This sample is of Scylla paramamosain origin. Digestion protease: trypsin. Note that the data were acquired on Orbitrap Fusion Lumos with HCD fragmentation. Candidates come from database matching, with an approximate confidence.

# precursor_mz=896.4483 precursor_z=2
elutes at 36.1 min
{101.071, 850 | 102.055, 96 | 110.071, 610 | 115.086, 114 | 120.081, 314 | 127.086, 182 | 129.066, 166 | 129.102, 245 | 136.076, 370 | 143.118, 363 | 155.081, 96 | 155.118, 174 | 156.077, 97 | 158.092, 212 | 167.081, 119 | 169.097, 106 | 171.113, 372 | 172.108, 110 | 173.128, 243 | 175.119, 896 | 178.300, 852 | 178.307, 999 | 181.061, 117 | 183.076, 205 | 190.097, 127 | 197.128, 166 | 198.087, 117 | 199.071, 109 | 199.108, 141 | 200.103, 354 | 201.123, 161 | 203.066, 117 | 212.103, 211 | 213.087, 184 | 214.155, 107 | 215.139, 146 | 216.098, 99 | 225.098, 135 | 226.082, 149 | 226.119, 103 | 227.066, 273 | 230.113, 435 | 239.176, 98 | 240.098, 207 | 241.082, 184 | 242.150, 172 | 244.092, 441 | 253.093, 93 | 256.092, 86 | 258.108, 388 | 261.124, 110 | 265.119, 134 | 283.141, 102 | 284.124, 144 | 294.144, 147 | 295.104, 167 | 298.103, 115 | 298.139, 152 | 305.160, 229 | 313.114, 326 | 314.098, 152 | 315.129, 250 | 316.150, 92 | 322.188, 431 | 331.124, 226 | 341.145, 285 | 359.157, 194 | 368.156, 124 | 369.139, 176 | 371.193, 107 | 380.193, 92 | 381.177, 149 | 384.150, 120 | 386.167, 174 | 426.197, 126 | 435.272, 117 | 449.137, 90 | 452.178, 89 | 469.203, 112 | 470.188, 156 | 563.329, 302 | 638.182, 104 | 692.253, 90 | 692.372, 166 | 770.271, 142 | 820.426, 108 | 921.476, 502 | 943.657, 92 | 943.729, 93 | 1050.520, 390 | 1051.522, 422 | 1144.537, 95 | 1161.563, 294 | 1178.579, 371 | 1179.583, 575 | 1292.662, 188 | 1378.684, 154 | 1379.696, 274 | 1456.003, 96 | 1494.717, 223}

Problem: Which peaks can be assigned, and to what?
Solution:
175.119  y1
322.188  y2
435.272  y3
563.329  y4
692.372  y5
820.426  y6
921.476  y7
1050.520  y8
1178.579  y9
1378.684  y11
171.113  b2
158.092  y1-NH3
305.160  y2-NH3
1161.563  y9-NH3
143.118  a2
298.139  internal DSI-H2O
313.114  internal QDS-H2O
315.129  internal AQD
316.150  internal DSI
331.124  internal QDS
341.145  internal QET-H2O
359.157  internal QET
368.156  internal QEQ-H2O
371.193  internal IQE
386.167  internal QEQ
101.071  imm Q
102.055  imm E
120.081  imm F
1051.522  y8 iso1

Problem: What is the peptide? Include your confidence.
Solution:
1. VAQDSIQETQEQIFR (high)

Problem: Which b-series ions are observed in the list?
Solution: b2.

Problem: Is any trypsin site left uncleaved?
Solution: No missed sites.